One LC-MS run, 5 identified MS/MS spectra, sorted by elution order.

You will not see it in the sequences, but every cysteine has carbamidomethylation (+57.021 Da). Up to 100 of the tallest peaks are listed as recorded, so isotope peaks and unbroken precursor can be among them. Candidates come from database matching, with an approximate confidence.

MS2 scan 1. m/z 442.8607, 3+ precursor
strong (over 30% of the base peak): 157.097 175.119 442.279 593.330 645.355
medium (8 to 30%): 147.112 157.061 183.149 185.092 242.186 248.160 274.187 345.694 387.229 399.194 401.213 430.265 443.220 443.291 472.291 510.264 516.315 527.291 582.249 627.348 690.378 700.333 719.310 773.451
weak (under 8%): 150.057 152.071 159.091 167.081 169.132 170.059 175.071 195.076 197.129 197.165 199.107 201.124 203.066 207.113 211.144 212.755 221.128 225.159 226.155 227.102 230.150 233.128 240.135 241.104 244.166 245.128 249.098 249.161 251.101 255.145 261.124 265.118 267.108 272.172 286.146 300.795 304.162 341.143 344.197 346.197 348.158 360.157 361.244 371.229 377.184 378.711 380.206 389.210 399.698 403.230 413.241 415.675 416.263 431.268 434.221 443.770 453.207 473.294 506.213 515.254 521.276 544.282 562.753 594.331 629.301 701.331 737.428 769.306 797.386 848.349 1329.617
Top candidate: SDLYEHEYDR (probable)
Precursor mass error: +5.9 ppm | Matched intensity: 10%
Fragment assignments: 175.119 y(1), 582.249 y(4), 719.310 y(5), 360.157 y(5)^2+, 203.066 b(2), 175.071 a(2), 848.349 y(6), 453.207 y(3), 506.213 y(7)^2+, 562.753 y(8)^2+, 415.675 y(6)-H2O^2+

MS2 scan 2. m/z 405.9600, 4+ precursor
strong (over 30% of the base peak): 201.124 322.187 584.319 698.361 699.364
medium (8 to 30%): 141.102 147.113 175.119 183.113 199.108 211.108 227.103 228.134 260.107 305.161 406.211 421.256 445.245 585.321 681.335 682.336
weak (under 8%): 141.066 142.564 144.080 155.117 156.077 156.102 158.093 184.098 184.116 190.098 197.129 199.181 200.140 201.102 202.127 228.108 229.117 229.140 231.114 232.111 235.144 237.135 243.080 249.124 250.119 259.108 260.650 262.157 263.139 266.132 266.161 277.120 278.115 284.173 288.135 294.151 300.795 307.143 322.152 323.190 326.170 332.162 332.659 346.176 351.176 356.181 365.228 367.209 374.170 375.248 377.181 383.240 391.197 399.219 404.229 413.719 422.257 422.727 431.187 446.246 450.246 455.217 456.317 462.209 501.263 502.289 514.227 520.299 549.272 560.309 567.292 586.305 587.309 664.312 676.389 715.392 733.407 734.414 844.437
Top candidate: DLPEFGTQGGVHVHK (confident)
Precursor mass error: +3.3 ppm | Matched intensity: 18%
Fragment assignments: 201.124 a(2), 211.108 b(2)-H2O, 147.113 y(1), 284.173 y(2), 266.161 y(2)-H2O, 733.407 y(7), 202.127 a(2) isotope, 229.117 b(2), 520.299 y(4), 383.240 y(3), 734.414 y(7) isotope, 676.389 y(6), 502.289 y(4)-H2O, 844.437 y(8)-NH3, 367.209 y(7)^2+, 455.217 b(4), 422.727 y(8)-NH3^2+, 365.228 y(3)-H2O, 326.170 b(3), 260.650 y(4)^2+, 501.263 y(10)-H2O^2+

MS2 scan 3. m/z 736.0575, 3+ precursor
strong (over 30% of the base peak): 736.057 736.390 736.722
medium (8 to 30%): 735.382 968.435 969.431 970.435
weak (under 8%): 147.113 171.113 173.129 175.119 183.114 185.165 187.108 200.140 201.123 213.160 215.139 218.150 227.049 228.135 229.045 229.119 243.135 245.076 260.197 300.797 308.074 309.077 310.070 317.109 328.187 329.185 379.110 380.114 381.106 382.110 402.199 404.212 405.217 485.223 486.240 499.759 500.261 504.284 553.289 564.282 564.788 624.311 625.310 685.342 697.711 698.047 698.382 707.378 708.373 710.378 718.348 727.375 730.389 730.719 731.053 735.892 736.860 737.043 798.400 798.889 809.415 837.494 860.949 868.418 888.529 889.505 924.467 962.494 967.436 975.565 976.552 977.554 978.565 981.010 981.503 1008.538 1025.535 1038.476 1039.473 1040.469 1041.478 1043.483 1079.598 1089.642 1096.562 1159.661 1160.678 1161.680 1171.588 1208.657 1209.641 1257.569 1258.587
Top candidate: DILLRPELEELRNEHSSR (probable)
Precursor mass error: +0.2 ppm | Matched intensity: 55%
Fragment assignments: 736.390 prec^3+ isotope, 736.057 prec^3+, 736.722 prec^3+ 2nd isotope, 499.759 y(8)^2+, 201.123 a(2), 175.119 y(1), 697.711 y(17)^3+, 698.047 y(17)^3+ isotope, 1208.657 b(10), 730.719 prec-NH3^3+ isotope, 798.400 y(13)^2+, 730.389 prec-NH3^3+, 500.261 y(8)^2+ isotope, 698.382 y(17)^3+ 2nd isotope, 486.240 y(4), 229.119 b(2), 685.342 y(11)^2+, 1079.598 b(9), 731.053 prec-NH3^3+ 2nd isotope, 860.949 b(14)^2+, 564.282 y(9)^2+, 981.010 y(16)-NH3^2+, 924.467 y(15)-NH3^2+, 868.418 y(7)-NH3, 564.788 y(9)^2+ isotope, 837.494 b(7), 981.503 y(16)-NH3^2+ isotope

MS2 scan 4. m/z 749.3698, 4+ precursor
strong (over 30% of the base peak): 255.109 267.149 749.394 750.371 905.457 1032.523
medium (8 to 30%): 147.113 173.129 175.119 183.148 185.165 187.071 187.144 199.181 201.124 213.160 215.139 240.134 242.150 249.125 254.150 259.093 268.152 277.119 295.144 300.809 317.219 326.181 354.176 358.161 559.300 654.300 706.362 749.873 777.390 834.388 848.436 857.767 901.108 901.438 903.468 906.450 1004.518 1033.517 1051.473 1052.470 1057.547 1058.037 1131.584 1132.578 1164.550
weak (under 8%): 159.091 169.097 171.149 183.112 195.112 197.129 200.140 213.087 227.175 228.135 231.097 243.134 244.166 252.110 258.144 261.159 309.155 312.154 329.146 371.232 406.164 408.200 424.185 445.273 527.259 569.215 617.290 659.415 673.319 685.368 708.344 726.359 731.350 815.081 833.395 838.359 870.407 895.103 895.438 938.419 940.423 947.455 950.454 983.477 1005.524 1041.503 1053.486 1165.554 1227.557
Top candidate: FFEEVNDPAKNDSLEKVEEDTLQGLK (probable)
Precursor mass error: -0.2 ppm | Matched intensity: 24%
Fragment assignments: 267.149 a(2), 1032.523 y(9), 295.144 b(2), 268.152 a(2) isotope, 1131.584 y(10), 147.113 y(1), 903.468 y(8), 1132.578 y(10) isotope, 1057.547 y(19)^2+, 317.219 y(3), 358.161 EEV internal, 857.767 y(23)^3+, 659.415 y(6), 406.164 FEE internal, 445.273 y(4), 424.185 b(3), 329.146 VND internal
Likely co-fragmented peptide: NHGVVM(+15.99)PDANKENTLNQLVGAAFGAAGQR, 4+, precursor 749.62. Ions: 175.119 y(1), 252.110 b(2), 408.200 b(4), 654.300 b(6), 706.362 y(7), 848.436 y(9), 905.457 y(10)

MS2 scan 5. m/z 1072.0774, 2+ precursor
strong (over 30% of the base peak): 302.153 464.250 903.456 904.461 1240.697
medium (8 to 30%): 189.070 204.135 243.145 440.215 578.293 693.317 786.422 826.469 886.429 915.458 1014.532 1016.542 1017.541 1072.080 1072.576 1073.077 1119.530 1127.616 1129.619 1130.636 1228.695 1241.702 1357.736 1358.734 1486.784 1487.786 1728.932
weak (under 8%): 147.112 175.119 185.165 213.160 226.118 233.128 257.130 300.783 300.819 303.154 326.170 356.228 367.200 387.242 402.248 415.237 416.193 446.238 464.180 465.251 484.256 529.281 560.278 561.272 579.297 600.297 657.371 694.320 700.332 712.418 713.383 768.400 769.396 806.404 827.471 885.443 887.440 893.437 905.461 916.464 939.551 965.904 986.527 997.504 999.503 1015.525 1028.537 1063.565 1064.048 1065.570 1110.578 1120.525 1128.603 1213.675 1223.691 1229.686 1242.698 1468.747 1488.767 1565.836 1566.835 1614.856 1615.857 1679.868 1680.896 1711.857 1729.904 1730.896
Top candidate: MGLINKEEVLLPLDNPYGK (confident)
Precursor mass error: +0.4 ppm | Matched intensity: 81%
Fragment assignments: 903.456 y(8), 464.250 y(4), 904.461 y(8) isotope, 1240.697 b(11), 302.153 b(3), 1016.542 y(9), 578.293 y(5), 1072.576 prec^2+ isotope, 1129.619 y(10), 1072.080 prec^2+, 1486.784 y(13), 1241.702 b(11) isotope, 1127.616 b(10), 1014.532 b(9), 1487.786 y(13) isotope, 1228.695 y(11), 1357.736 y(12), 1017.541 y(9) isotope, 243.145 NK internal, 440.215 PLDN internal, 189.070 b(2), 915.458 b(8), 1073.077 prec^2+ 2nd isotope, 1358.734 y(12) isotope, 204.135 y(2), 786.422 b(7), 693.317 y(6), 1728.932 y(15), 886.429 y(8)-NH3, 1614.856 y(14), 1615.857 y(14) isotope, 905.461 y(8) 2nd isotope, 465.251 y(4) isotope, 387.242 a(4), 657.371 b(6), 769.396 b(7)-NH3, 579.297 y(5) isotope, 1242.698 b(11) 2nd isotope, 916.464 b(8) isotope, 185.165 VL-CO internal, 768.400 b(7)-H2O, 1110.578 b(10)-NH3, 806.404 y(7), 887.440 y(8)-NH3 isotope, 326.170 PLD internal, 356.228 INK internal, 213.160 VL internal, 885.443 y(8)-H2O, 700.332 PLDNPY internal, 147.112 y(1), 997.504 b(9)-NH3, 561.272 y(5)-NH3, 986.527 a(9), 694.320 y(6) isotope, 1063.565 prec-NH3^2+, 529.281 b(5), 415.237 b(4), 999.503 y(9)-NH3, 446.238 y(4)-H2O, 367.200 y(3), 303.154 b(3) isotope

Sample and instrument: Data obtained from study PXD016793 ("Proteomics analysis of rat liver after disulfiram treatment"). Sample: Rattus norvegicus. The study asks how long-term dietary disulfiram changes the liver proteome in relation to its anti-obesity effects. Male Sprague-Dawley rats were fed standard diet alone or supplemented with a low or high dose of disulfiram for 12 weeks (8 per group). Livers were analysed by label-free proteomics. Sample details: strain: Sprague-Dawley; material: liver; treatment: none (standard diet alone); dose: 0 mg/kg body weight; medium: standard diet; time: 12 weeks. Digestion of the proteins employed trypsin. Acquisition details: instrument Q Exactive, fragmentation HCD.